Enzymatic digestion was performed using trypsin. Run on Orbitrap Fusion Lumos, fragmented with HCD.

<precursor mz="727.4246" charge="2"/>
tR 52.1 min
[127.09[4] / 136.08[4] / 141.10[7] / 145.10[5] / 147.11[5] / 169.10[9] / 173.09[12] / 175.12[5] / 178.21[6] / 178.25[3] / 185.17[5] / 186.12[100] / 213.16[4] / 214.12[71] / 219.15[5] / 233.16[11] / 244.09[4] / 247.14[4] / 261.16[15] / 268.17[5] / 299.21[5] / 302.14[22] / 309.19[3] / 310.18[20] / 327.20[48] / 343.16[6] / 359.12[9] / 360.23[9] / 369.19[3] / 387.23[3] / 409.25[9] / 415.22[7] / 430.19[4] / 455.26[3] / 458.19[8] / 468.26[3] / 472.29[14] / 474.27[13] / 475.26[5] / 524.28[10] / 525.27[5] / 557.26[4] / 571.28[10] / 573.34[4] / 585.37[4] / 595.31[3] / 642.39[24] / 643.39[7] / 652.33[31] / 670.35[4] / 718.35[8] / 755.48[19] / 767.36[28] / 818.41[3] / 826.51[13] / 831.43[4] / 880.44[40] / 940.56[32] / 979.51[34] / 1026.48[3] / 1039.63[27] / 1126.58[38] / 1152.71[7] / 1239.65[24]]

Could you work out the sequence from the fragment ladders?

The precursor's neutral mass is 1452.835 Da, given m/z 727.4246 and charge 2+.

y series from the C-terminal end, starting value H2O + H+ (19.018):
y1 175.12: +156.10 = R
y(n) 472.29: +297.17 = a gap, not read here
y(n) 585.37: +113.08 = L/I
y(n) 642.39: +57.02 = G
y(n) 755.48: +113.09 = L/I
y(n) 826.51: +71.03 = A
y(n) 940.56: +114.05 = N
y(n) 1039.63: +99.07 = V
y(n) 1152.71: +113.08 = L/I
Between the last y ion and the whole peptide (MH+): 301.13 = a gap, not read here

Starting from a proton (1.007), the b series reads from the N-terminus:
b2 173.09: +172.08 = perhaps A + T (order unknown)
b3 302.14: +129.05 = E
b4 415.22: +113.08 = L/I

Sequence with mass gaps: [172.08 Da]ELVNALGL[297.17 Da]R. I and L are not distinguished.

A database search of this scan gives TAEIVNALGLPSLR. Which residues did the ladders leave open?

TA weighs 172.085, for the gap of 172.08.
PSL weighs 297.169, for the gap of 297.17.
Total: 1452.830 Da calculated, 1452.835 Da from the precursor.

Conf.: 0.99
Ions assigned: 145.10 = a2; 173.09 = b2; 175.12 = y1; 268.17 = int. GLP; 302.14 = b3; 387.23 = a4; 415.22 = b4; 455.26 = y4-NH3; 472.29 = y4; 585.37 = y5; 642.39 = y6; 755.48 = y7; 826.51 = y8; 940.56 = y9; 1039.63 = y10; 1152.71 = y11
Likely co-fragmented peptide: NVLFVIDGADVYK [z=2] - 147.11 = y1; 214.12 = b2; 310.18 = y2; 327.20 = b3; 409.25 = y3; 474.27 = b4; 524.28 = y4; 573.34 = b5; 652.33 = y6; 767.36 = y7; 880.44 = y8; 979.51 = y9; 1126.58 = y10; 1239.65 = y11